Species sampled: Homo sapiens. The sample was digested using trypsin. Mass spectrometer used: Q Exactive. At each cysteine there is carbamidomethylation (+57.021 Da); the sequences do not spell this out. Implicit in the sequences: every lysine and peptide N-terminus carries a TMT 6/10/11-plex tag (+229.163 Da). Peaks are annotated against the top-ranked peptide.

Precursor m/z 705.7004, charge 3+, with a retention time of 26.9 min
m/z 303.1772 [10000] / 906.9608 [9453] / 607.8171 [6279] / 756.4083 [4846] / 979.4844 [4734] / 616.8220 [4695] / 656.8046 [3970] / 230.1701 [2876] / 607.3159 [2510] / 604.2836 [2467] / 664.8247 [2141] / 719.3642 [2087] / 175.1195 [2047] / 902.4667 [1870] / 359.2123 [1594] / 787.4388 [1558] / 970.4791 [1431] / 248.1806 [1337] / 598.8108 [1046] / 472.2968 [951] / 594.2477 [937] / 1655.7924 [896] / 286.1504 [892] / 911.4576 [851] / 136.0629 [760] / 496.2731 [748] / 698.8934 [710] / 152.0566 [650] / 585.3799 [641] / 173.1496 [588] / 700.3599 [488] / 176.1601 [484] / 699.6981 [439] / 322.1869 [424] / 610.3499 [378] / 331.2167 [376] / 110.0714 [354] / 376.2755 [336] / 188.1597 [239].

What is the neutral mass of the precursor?
Result 2114.079 Da; calc: (m/z − 1.00728) × 3.

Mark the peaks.
175.1195 is y1 +R | 303.1772 is y2 +Q | 604.2836 is y4 +WD | 607.3159 is y7(2+) +KHD | 664.8247 is y8(2+) +D | 359.2123 is b1 +E | 472.2968 is b2 +I | 585.3799 is b3 +L | 787.4388 is b5 +SD | 902.4667 is b6 +D | 698.8934 is b8(2+) +KH | 756.4083 is b9(2+) +D | 906.9608 is b11(2+) +WD | 286.1504 is y2-17 | 331.2167 is a1 | 699.6981 is p-18(3+) | 610.3499 is int. DKH | 110.0714 is imm H | 230.1701 is cleaved tag

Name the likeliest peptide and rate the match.
1) EILSDDKHDWDQR: 99%

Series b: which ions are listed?
b1, b2, b3, b5, b6, b8, b9 and b11.

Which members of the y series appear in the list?
y1, y2, y4, y7 and y8.

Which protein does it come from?
CLIP-associating protein 2 (CLASP2, O75122), residues 97 to 109.

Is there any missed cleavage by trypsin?
The number of missed sites is 1: after K7.